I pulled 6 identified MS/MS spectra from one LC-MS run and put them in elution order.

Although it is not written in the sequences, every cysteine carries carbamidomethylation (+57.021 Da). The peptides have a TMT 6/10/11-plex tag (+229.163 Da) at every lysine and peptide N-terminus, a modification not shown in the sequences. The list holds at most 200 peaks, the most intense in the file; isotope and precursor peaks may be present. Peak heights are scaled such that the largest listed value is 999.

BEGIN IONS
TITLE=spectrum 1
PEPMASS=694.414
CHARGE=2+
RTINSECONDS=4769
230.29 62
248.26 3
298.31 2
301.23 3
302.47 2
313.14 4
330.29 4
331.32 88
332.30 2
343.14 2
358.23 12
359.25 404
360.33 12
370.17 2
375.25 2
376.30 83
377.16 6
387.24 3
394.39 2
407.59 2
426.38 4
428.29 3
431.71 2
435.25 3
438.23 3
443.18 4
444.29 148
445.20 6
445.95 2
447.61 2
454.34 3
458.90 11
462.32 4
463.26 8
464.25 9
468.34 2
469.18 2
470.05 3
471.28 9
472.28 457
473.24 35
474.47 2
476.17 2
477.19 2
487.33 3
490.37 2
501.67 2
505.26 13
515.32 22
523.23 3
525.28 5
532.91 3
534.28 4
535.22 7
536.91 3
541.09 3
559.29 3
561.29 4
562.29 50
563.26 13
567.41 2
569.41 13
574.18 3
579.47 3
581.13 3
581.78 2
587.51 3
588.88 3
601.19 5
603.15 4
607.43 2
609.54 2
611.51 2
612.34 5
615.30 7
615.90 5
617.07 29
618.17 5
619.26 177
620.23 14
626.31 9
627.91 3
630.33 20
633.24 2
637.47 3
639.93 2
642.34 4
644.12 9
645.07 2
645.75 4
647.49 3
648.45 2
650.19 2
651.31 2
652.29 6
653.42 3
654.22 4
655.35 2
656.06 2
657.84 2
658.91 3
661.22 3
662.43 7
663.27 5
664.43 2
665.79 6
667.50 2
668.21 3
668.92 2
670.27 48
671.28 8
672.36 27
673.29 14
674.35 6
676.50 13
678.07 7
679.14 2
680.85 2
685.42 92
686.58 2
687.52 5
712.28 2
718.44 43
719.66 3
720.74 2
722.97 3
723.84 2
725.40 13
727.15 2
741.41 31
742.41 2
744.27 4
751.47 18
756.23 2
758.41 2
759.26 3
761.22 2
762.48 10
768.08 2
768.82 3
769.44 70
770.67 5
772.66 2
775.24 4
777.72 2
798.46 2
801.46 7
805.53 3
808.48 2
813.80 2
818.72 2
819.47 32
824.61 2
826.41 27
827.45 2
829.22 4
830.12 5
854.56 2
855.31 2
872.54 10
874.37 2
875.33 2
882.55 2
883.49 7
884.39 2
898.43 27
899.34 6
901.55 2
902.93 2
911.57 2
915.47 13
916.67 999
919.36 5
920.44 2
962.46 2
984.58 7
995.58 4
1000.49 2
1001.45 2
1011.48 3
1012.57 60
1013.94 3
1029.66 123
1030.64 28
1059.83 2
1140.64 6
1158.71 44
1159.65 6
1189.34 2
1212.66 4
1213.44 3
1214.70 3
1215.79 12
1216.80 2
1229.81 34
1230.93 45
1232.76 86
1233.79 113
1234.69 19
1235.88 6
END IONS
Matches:
1. EIPTVGGQ[Deamidated]K (99%)
Modifications: deamidation on Q8
Elemental formula: C56[13C]8H108N12[15N]2O19
Intensity explained: 72%
Assignments: 331.32 a1; 359.25 b1; 360.33 b1 iso1; 376.30 y1; 377.16 y1 iso1; 444.29 a2; 472.28 b2; 473.24 b2 iso1; 515.32 y8^2; 562.29 y3; 563.26 y3 iso1; 619.26 y4; 620.23 y4 iso1; 670.27 b4; 671.28 b4 iso1; 685.42 precursor-H2O^2; 718.44 y5; 741.41 a5; 769.44 b5; 819.47 y6; 826.41 b6; 827.45 b6 iso1; 898.43 y7-H2O; 899.34 y7-H2O iso1; 916.67 y7; 1029.66 y8; 1030.64 y8 iso1

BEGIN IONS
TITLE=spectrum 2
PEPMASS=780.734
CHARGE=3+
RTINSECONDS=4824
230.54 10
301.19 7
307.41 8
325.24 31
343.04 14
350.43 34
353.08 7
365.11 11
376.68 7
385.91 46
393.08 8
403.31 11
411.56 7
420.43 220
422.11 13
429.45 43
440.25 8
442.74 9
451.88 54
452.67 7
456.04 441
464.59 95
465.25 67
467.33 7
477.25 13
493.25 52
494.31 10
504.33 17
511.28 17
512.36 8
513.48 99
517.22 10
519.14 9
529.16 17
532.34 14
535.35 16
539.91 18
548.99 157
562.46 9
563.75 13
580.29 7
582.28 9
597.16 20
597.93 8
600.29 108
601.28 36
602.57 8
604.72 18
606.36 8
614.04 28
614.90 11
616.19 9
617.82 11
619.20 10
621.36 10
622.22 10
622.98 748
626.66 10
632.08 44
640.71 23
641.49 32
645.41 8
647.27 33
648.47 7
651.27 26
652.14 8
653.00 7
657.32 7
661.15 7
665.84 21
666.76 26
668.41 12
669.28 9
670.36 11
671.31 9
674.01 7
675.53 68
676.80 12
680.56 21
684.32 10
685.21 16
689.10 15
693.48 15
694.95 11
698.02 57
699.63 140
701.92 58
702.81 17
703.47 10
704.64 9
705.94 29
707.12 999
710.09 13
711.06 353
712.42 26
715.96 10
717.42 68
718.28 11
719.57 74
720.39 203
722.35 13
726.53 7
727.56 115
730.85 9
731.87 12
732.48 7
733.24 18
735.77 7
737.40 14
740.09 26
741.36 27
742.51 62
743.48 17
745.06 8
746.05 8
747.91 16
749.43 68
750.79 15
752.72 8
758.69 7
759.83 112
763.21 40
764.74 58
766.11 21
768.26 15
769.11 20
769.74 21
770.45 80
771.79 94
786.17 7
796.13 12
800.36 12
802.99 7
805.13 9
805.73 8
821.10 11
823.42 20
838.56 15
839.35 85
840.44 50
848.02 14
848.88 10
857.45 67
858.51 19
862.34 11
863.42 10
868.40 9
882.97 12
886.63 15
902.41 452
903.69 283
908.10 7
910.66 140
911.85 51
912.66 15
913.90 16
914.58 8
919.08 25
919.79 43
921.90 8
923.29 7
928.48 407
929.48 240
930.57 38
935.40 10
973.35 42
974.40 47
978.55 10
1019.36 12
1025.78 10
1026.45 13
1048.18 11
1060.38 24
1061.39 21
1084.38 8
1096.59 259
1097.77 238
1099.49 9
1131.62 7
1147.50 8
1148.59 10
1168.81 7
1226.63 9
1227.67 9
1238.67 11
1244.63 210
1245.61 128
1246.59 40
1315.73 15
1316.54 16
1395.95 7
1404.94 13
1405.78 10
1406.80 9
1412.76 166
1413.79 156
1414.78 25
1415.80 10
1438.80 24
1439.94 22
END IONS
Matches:
1. PTTAVASAPAPSSAPSADEVER (99%)
Modifications: only the fixed ones
Elemental formula: C96[13C]4H163N26[15N]O37
Intensity explained: 55%
Assignments: 451.88 y8^2; 513.48 b9^2; 548.99 b10^2; 600.29 b4; 601.28 b4 iso1; 622.98 y12^2; 647.27 y5; 648.47 y5 iso1; 699.63 b5; 707.12 y14^2; 711.06 b14-H2O^2; 759.83 b15-H2O^2 or b15-NH3^2; 770.45 b6; 839.35 b7-H2O; 840.44 b7-H2O iso1; 857.45 b7; 858.51 b7 iso1; 902.41 y8; 910.66 b8-H2O; 911.85 b8-H2O iso1; 928.48 b8; 929.48 b8 iso1; 973.35 y9; 1060.38 y10; 1061.39 y10 iso1; 1096.59 b10; 1244.63 y12; 1245.61 y12 iso1; 1412.76 y14; 1413.79 y14 iso1; 1438.80 b14; 1439.94 b14 iso1

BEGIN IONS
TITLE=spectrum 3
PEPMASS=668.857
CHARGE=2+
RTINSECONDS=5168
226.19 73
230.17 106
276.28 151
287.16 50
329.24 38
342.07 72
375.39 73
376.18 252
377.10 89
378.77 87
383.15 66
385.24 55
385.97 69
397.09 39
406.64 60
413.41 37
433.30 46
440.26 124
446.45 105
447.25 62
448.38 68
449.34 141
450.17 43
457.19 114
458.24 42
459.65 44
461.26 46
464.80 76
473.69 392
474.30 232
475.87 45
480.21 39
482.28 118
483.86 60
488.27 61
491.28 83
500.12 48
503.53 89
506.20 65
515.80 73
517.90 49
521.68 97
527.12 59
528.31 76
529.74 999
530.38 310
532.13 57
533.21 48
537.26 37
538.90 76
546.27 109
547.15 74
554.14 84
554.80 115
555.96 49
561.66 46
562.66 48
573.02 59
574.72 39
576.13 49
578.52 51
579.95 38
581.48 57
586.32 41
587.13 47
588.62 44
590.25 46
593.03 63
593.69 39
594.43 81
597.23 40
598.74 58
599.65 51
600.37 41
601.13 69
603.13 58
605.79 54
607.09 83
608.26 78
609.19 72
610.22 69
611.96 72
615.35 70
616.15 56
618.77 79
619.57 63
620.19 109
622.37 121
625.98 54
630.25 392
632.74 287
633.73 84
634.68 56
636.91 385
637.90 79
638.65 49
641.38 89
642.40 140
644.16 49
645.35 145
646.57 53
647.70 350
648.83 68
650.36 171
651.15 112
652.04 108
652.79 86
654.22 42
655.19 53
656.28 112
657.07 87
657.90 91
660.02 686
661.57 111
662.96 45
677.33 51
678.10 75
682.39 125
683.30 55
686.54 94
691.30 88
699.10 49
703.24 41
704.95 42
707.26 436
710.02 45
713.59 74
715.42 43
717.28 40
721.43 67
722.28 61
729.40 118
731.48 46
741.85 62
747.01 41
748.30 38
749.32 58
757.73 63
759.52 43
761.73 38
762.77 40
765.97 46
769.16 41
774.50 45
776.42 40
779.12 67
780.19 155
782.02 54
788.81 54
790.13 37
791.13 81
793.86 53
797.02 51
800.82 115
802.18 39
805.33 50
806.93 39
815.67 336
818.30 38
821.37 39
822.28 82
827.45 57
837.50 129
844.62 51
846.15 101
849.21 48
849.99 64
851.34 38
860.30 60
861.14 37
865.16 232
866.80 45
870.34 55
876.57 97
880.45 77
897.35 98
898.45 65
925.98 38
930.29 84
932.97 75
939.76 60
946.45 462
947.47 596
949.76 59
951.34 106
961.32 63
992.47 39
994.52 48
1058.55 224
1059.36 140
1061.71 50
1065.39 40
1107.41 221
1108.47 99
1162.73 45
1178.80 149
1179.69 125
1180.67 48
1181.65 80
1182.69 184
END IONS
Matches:
1. GVEDVFANTR (99%)
Modifications: only the fixed ones
Elemental formula: C55[13C]4H94N15[15N]O19
Intensity explained: 14%
Assignments: 276.28 y2; 287.16 b1; 461.26 y4; 630.25 b4; 660.02 precursor-H2O^2; 707.26 y6; 729.40 b5; 822.28 y7; 876.57 b6; 947.47 b7; 951.34 y8

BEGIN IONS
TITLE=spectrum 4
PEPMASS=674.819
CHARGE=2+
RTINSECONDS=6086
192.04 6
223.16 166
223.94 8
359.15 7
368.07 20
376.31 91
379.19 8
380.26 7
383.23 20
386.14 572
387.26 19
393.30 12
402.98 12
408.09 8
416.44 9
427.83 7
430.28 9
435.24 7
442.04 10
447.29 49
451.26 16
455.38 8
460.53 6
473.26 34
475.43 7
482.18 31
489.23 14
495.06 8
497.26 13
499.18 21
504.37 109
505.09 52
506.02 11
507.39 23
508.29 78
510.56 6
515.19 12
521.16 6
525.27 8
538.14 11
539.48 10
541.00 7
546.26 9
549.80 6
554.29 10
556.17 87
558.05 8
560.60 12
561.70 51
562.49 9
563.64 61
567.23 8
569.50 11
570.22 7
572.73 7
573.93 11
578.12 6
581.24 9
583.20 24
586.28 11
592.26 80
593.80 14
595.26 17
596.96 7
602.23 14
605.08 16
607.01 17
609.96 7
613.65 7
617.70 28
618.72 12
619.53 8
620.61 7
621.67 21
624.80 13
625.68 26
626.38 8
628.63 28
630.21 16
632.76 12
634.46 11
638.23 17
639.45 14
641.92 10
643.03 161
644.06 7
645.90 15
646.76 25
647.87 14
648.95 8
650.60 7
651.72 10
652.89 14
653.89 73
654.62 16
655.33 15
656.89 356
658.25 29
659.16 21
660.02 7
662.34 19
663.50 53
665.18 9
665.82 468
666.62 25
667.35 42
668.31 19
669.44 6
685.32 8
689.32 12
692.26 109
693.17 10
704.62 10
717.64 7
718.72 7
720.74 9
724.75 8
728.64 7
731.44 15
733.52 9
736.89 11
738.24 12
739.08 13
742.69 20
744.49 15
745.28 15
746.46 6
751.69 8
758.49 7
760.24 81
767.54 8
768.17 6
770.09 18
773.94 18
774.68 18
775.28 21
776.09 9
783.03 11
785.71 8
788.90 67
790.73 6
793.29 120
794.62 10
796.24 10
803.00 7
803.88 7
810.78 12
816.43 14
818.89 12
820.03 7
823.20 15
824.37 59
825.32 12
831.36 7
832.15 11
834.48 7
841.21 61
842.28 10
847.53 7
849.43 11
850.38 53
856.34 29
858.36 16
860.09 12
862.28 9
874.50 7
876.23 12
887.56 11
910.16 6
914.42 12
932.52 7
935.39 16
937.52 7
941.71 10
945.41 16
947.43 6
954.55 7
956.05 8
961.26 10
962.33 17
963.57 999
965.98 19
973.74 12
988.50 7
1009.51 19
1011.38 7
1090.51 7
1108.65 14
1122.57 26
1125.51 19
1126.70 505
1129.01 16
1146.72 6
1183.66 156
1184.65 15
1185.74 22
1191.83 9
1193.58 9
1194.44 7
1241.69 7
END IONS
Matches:
1. YDPSTGIYGM[Oxidation] (99%)
Modifications: oxidation on M10
Elemental formula: C57[13C]4H90N11[15N]O20S
Intensity explained: 56%
Assignments: 223.16 y2; 368.07 y3-H2O; 386.14 y3; 387.26 y3 iso1; 499.18 y4; 508.29 b2; 556.17 y5; 656.89 y6; 665.82 precursor-H2O^2; 692.26 b4; 693.17 b4 iso1; 775.28 b5-H2O; 776.09 b5-H2O iso1; 793.29 b5; 841.21 y8; 842.28 y8 iso1; 850.38 b6; 963.57 b7; 1126.70 b8; 1183.66 b9; 1184.65 b9 iso1

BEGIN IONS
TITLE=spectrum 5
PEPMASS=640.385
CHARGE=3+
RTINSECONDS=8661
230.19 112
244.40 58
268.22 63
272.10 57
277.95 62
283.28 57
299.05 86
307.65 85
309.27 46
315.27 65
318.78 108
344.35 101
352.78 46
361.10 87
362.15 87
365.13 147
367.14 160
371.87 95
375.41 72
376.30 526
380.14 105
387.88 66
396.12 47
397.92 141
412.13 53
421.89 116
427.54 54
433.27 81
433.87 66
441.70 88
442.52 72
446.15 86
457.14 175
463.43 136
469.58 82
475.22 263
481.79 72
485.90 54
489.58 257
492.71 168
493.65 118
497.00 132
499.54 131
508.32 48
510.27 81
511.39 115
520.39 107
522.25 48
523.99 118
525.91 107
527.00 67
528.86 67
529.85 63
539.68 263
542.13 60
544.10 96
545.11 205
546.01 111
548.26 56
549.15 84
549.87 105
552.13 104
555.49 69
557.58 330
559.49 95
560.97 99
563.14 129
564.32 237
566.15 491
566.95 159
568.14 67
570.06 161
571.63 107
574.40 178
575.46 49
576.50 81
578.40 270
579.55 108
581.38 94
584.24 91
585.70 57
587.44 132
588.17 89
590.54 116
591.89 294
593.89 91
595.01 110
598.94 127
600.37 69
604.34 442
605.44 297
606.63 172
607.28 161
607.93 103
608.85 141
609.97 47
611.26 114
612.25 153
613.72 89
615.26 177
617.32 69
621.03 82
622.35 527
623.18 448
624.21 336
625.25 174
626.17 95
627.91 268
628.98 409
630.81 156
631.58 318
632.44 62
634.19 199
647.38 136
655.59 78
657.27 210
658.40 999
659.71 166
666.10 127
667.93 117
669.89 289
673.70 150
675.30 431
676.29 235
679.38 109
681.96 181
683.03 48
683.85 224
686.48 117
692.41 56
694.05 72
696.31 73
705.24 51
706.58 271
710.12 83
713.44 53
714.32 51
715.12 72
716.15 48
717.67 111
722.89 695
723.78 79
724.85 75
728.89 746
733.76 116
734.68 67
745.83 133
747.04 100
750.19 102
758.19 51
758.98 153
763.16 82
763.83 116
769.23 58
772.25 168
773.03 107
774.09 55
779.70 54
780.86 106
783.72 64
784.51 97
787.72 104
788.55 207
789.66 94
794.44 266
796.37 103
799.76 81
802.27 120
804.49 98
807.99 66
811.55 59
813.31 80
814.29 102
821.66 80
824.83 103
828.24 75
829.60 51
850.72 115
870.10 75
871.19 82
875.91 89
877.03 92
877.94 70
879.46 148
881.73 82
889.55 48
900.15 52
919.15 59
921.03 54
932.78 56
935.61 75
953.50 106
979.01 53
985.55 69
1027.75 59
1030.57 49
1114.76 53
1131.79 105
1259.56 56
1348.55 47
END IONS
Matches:
1. LRDDIAAFIAQ[Deamidated]VK (99%)
Modifications: deamidation on Q11
Elemental formula: C82[13C]8H149N19[15N]2O24
Intensity explained: 18%
Assignments: 315.27 a1; 376.30 y1; 421.89 b5^2; 475.22 y2; 492.71 b7^2; 566.15 b8^2; 604.34 y3; 658.40 b10^2; 675.30 y4; 676.29 y4 iso1; 722.89 b11^2; 788.55 y5; 789.66 y5 iso1; 935.61 y6

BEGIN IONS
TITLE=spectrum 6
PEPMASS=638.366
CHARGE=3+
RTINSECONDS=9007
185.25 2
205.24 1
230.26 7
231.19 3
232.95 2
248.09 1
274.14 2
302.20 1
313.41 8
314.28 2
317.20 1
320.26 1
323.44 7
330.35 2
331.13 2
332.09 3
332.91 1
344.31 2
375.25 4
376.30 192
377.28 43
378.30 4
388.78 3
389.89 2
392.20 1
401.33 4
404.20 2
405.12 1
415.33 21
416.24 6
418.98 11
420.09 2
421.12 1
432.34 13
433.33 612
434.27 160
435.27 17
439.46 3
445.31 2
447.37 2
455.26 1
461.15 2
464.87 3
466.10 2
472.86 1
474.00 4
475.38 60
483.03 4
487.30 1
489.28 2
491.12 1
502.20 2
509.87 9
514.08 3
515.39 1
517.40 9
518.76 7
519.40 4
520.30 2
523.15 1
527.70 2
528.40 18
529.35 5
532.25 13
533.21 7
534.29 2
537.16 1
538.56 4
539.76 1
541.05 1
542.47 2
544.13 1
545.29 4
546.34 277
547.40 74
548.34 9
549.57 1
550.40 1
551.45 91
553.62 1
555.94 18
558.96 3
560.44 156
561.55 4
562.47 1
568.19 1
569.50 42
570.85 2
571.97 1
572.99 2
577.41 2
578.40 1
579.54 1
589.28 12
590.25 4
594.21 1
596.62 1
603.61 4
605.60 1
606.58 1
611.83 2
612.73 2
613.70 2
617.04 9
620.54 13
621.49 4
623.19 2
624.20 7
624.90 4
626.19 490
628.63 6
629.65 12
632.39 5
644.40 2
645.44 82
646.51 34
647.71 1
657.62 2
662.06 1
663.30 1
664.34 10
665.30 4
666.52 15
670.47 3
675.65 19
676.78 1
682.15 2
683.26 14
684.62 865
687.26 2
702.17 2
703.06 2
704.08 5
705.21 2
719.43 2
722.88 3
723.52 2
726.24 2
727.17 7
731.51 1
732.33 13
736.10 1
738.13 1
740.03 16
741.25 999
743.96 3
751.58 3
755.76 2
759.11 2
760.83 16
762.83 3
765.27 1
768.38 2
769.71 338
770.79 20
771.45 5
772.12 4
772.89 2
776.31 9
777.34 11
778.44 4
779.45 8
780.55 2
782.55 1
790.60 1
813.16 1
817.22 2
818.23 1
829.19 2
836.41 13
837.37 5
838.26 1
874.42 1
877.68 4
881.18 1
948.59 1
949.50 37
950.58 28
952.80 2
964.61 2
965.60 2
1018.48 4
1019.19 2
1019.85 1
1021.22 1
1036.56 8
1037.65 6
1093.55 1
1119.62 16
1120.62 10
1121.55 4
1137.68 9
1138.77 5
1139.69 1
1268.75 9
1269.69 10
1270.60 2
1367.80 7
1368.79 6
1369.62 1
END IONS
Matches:
1. SSIFDGLSTMVIGK (99%)
Modifications: only the fixed ones
Elemental formula: C80[13C]8H147N17[15N]2O25S
Intensity explained: 84%
Assignments: 376.30 y1; 377.28 y1 iso1; 415.33 y2-H2O; 416.24 y2-H2O iso1; 433.33 y2; 434.27 y2 iso1; 475.38 b7^2; 546.34 y3; 547.40 y3 iso1; 560.44 b9-H2O^2; 569.50 b9^2; 626.19 b10-H2O^2; 645.44 y4; 646.51 y4 iso1; 684.62 b11^2; 741.25 b12^2; 769.71 b13^2; 949.50 b7; 950.58 b7 iso1

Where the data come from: This one is from Paratrimastix pyriformis. Differential centrifugation fractions (9 pellets plus cytosol); SP3 trypsin digestion; TMT10plex labelling; pooled and high-pH reversed-phase fractionated into 8 fractions; nanoLC on 50 cm EASY-Spray column, Orbitrap Fusion SPS-MS3. The sample: material: cells; tmt channels: differential centrifugation subcellular fractions (LOPIT). Cleaved with trypsin. The instrument in this experiment was Orbitrap Fusion; ions were fragmented by CID. Low-resolution MS/MS; allow 0.5 m/z on fragment masses.